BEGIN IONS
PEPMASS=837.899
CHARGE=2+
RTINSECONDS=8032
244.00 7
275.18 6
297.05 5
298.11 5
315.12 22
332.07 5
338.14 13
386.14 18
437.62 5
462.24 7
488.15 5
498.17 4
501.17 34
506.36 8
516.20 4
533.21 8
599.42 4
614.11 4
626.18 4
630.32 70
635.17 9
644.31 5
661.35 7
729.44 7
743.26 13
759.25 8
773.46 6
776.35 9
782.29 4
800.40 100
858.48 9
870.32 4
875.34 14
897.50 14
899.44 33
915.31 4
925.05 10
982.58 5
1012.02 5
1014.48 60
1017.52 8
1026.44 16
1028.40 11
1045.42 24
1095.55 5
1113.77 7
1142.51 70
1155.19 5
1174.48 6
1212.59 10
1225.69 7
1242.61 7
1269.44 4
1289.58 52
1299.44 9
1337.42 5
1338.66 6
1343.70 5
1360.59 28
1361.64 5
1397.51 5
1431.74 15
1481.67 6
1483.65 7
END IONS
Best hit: NEAAFQDVGIEYYR (99%)
Modified residues: none; Formula: C75H107N19O25; Theoretical neutral mass: 1673.7686 Da; Intensity explained: 77%; Order taken from the database: N1-E2, Y13-R14
Matched peaks: b2 = 244.00, b3-H2O = 297.05, b3-NH3 = 298.11, b3 = 315.12, y2 = 338.14, b4 = 386.14, y3 = 501.17, b5-NH3 = 516.20, b5 = 533.21, y4 = 630.32, b6-NH3 = 644.31, b6 = 661.35, y5 = 743.26, b7-NH3 = 759.25, b7 = 776.35, y6-H2O = 782.29, y6 = 800.40, b8-NH3 = 858.48, b8 = 875.34, y7 = 899.44, b9-NH3 = 915.31, y8 = 1014.48, a10 = 1017.52, b10-NH3 = 1028.40, b10 = 1045.42, y9 = 1142.51, b11 = 1174.48, y10 = 1289.58, y11 = 1360.59, y11 isotope = 1361.64, y12 = 1431.74, b13-NH3 = 1483.65

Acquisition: This one is from Leishmania donovani. Conditions of this sample: strain: HU3; material: promastigote cells; time: mid-logarithmic growth phase; medium: RPMI with 10% fetal bovine serum and hemin. Proteolytic enzyme: trypsin. The instrument used was LTQ Orbitrap Velos. MS2 resolution: low (0.5 m/z tolerance).